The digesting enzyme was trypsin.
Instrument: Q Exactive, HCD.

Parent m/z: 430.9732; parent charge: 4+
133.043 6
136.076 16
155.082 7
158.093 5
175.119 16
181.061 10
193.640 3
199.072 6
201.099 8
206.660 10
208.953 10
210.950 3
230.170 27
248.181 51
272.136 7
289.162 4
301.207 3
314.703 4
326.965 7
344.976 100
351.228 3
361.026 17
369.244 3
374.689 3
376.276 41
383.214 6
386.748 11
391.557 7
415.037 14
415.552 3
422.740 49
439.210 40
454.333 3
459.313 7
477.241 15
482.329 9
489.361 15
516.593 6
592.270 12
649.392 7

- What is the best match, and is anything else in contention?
  #1 [TMT6plex]-RIETDERDSTNR	99%

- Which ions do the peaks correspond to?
  158.093 y1-NH3; 175.119 y1; 193.640 b1 2+; 230.170 whole tag; 272.136 y2-NH3; 289.162 y2; 314.703 b3 2+; 374.689 y6 2+; 415.552 b8 3+; 422.740 b5 2+; 439.210 y7 2+; 477.241 y4; 482.329 b2-NH3; 592.270 y5

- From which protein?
  General transcription factor IIE subunit 1 (GTF2E1, P29083), residues 113 to 124.

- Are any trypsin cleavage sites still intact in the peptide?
  The number of missed sites is 2: after R1 and R7.

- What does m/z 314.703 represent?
  The peak at m/z 314.703 comes from b3 2+, that is, the first 3 residues (RIE), charge 2+.

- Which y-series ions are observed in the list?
  y1, y2, y4, y5, y6 and y7.